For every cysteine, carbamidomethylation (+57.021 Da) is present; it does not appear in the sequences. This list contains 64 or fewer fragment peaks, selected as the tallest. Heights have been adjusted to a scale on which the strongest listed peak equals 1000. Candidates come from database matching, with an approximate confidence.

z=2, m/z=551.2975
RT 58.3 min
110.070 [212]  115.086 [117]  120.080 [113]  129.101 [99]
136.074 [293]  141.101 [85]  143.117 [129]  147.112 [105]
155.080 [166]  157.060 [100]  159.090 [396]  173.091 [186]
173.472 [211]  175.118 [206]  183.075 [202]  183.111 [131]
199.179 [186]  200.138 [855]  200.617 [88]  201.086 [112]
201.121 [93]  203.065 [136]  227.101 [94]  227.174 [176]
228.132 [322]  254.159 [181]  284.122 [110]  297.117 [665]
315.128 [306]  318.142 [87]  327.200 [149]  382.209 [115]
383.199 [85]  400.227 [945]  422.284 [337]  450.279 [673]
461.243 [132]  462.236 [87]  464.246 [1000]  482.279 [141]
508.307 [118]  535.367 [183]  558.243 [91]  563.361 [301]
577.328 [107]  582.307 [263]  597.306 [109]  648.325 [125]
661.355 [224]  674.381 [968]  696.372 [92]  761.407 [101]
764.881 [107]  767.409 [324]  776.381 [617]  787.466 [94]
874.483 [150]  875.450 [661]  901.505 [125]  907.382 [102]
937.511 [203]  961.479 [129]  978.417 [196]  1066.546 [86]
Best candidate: EANLPLPGYK 90%
Modified residues: none; Chemical formula: C51H80N12O15; Theoretical neutral mass: 1100.5866 Da; Matched intensity: 28%; Precursor neutral mass: 1100.580 Da; Order not shown by the fragments: E1-A2, P7-Y9
Assignments: 129.101 is y1-H2O, 136.074 is imm. Y, 147.112 is y1, 173.091 is a2, 183.075 is b2-H2O, 201.086 is b2, 297.117 is b3-H2O, 315.128 is b3, 318.142 is internal-PGY, 464.246 is y4, 577.328 is y5, 674.381 is y6, 787.466 is y7, 901.505 is y8
Probable co-eluting peptide: SDLSSPEGIAVDHLGR/3 at m/z 551.61, with 175.118 is y1, 203.065 is b2, 482.279 is y4, 597.306 is y5, 696.372 is y6, 767.409 is y7, 937.511 is y9

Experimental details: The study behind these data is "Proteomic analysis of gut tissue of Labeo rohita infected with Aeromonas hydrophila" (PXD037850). In terms of species, the sample is from Labeo rohita. Sample details: material: intestine tissue; treatment: vehicle (PBS injection); time: 48 hours post infection. The digestion used trypsin. MS/MS on Orbitrap Fusion, fragmentation by HCD.